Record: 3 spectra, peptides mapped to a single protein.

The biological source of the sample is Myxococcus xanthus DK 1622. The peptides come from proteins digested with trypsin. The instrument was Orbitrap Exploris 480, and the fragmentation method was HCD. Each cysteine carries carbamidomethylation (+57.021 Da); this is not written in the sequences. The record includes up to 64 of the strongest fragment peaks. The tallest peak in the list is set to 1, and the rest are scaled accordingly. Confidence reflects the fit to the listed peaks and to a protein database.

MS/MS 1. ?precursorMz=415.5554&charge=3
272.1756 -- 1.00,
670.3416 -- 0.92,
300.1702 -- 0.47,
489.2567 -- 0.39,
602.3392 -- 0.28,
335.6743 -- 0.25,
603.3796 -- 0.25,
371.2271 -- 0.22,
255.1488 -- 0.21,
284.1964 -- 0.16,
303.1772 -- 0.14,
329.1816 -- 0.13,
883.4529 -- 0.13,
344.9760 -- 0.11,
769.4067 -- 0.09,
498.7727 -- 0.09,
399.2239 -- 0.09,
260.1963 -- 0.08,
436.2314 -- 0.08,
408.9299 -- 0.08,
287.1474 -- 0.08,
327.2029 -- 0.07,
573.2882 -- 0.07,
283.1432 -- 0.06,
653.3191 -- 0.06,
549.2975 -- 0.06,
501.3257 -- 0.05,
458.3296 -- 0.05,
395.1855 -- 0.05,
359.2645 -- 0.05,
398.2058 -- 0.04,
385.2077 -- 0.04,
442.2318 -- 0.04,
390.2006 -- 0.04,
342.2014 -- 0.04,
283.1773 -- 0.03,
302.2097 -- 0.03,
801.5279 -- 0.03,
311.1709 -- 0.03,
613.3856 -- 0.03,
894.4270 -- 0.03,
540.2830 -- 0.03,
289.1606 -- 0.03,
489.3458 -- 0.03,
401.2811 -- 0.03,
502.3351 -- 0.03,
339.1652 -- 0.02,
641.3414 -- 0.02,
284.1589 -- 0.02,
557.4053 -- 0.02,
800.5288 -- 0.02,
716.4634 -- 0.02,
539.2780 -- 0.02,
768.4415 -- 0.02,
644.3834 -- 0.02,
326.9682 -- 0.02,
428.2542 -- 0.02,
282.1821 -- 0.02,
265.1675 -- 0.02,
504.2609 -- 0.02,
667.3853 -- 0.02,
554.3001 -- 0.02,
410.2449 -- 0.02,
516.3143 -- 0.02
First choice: FTLNVPHFNR, probability 99%
Assigned peaks: {"670.3416": "y5", "335.6743": "y5^2", "329.1816": "TLN internal", "883.4529": "y7", "769.4067": "y6", "498.7727": "y8^2", "436.2314": "y3", "287.1474": "y4^2", "327.2029": "LNV internal", "573.2882": "y4", "653.3191": "y5-NH3", "549.2975": "y9^2", "385.2077": "y6^2", "442.2318": "y7^2", "311.1709": "NVP internal", "540.2830": "y9-H2O^2", "289.1606": "y2"}

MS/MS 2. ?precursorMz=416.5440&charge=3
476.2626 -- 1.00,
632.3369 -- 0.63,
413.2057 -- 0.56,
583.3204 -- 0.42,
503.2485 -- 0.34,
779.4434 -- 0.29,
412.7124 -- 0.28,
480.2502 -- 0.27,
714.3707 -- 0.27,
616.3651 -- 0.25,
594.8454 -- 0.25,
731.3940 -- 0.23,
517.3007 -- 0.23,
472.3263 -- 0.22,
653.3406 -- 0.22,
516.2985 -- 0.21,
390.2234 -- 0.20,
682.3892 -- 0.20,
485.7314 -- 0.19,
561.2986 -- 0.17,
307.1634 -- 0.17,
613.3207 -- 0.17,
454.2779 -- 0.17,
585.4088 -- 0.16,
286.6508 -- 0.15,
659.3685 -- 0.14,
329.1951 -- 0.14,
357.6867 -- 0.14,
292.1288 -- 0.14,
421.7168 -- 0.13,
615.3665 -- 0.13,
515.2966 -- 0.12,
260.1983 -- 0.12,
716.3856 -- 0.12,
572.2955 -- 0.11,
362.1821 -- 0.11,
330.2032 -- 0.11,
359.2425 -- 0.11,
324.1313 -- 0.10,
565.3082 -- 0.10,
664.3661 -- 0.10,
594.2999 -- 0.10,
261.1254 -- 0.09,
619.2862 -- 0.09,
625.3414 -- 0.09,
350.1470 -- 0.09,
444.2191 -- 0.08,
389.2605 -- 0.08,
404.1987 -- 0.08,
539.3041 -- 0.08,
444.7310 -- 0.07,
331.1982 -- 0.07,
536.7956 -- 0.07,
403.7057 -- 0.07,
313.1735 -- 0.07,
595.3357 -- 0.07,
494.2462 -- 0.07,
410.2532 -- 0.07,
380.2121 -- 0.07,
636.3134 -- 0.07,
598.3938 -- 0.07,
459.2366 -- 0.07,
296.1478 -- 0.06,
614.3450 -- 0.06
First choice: ELYQTHPGFR, probability 99%
Assigned peaks: {"476.2626": "y4", "413.2057": "y7-NH3^2", "503.2485": "y8^2", "412.7124": "y7-H2O^2", "714.3707": "y6", "307.1634": "y5^2", "613.3207": "y5", "357.6867": "y6^2", "421.7168": "y7^2", "362.1821": "y3-NH3", "494.2462": "y8-H2O^2", "459.2366": "y4-NH3"}
Probably mixed in: SFNEGRPVPVEGHLK [z=4] - y2 260.1983, y4 454.2779, y5 583.3204, y6 682.3892, y7 779.4434

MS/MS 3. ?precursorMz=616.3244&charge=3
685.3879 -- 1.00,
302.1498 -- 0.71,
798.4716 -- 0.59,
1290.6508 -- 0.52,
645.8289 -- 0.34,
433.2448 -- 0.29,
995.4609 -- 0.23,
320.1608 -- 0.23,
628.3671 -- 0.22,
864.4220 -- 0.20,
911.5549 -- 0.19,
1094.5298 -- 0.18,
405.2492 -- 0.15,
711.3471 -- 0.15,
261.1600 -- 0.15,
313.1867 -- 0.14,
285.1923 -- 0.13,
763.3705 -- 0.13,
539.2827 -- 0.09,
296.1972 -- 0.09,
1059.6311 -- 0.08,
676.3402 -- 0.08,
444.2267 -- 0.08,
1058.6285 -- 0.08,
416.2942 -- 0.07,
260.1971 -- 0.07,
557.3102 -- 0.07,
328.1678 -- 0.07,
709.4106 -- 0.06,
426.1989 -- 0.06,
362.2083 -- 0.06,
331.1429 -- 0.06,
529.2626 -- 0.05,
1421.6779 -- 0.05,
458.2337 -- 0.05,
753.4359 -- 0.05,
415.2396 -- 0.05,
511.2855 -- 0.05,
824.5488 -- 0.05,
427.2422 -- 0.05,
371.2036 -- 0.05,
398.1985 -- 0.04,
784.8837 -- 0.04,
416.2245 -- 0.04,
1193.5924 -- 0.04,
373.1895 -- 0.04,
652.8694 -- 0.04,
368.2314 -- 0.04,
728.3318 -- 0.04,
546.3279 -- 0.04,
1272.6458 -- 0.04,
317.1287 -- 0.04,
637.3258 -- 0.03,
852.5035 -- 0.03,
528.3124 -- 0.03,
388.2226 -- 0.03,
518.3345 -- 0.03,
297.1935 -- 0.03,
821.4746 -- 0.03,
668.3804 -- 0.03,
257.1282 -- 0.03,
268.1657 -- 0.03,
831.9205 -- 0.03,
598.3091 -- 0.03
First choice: IAGAIMPVVMTSFASHSK, probability 99%
Assigned peaks: {"1290.6508": "y12", "645.8289": "y12^2", "995.4609": "y9", "864.4220": "y8", "1094.5298": "y10", "711.3471": "y13^2", "313.1867": "b4", "285.1923": "a4", "763.3705": "y7", "296.1972": "PVV internal", "676.3402": "y6", "557.3102": "b6", "328.1678": "MPV internal", "1421.6779": "y13", "458.2337": "y4", "753.4359": "b8", "371.2036": "y3", "1193.5924": "y11", "373.1895": "y7-H2O^2", "1272.6458": "y12-H2O", "852.5035": "b9", "831.9205": "y16^2"}
Probably mixed in: ATFLIGPDGVLK [z=2] - y2 260.1971, b3 320.1608, b4 433.2448, b5 546.3279, y6 628.3671, y7 685.3879, y8 798.4716, y9 911.5549, y10 1058.6285

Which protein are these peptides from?
Non-ribosomal peptide synthase/polyketide synthase (MXAN_4299, Q1D4E9).